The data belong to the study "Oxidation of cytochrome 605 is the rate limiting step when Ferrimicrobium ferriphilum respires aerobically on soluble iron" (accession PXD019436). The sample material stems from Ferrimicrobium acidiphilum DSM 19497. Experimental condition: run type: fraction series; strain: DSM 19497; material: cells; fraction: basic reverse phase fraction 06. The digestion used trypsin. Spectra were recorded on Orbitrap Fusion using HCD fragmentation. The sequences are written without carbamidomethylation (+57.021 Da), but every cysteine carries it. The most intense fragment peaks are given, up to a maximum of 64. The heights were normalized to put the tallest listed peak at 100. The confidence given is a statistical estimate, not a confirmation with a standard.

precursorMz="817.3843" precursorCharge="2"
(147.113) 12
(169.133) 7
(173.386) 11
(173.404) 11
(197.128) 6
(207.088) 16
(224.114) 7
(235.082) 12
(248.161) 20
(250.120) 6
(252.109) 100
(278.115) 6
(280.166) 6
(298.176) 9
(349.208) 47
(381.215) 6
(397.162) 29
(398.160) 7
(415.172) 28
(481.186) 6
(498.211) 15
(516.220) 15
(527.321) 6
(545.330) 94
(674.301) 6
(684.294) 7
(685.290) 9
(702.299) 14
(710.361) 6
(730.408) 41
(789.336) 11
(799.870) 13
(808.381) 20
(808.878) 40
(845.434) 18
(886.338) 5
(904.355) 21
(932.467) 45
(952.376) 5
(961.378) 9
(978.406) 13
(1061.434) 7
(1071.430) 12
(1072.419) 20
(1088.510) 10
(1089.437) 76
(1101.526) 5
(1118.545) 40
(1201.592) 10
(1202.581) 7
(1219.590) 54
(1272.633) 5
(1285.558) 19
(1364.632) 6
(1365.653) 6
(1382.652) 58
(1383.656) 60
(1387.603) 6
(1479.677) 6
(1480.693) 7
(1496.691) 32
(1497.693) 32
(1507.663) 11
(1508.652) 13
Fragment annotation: 147.113 (y1 +K); 248.161 (y2 +T); 349.208 (y3 +T); 545.330 (y5 +PV); 730.408 (y7 +GQ); 845.434 (y8 +D); 932.467 (y9 +S); 1118.545 (y10 +W); 1219.590 (y11 +T); 1382.652 (y12 +Y); 1496.691 (y13 +N); 252.109 (b2 +HN); 415.172 (b3 +Y); 516.220 (b4 +T); 702.299 (b5 +W); 789.336 (b6 +S); 904.355 (b7 +D); 961.378 (b8 +G); 1089.437 (b9 +Q); 1285.558 (b11 +PV); 527.321 (y5-H2O); 1101.526 (y10-NH3); 1201.592 (y11-H2O); 1479.677 (y13-NH3); 235.082 (b2-NH3); 397.162 (b3-H2O); 498.211 (b4-H2O); 684.294 (b5-H2O); 1071.430 (b9-H2O); 1072.419 (b9-NH3); 685.290 (b12-NH3²⁺); 224.114 (a2); 674.301 (a5); 808.381 (prec-H2O²⁺); 169.133 (int PV-CO); 197.128 (int PV); 250.120 (int NY-CO); 278.115 (int NY); 280.166 (int PVT-H2O); 298.176 (int PVT); 1383.656 (y12 isotope); 1480.693 (y13-NH3 isotope); 1497.693 (y13 isotope)
Peptide: HNYTWSDGQPVTTK, 0.99
Modifications: none
Theoretical neutral mass: 1632.7532 Da
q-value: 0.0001
Source protein: Bacterial extracellular solute-binding protein (FEAC_15970, A0A0D8FTR0)
Residues the ladder does not order: P10-V11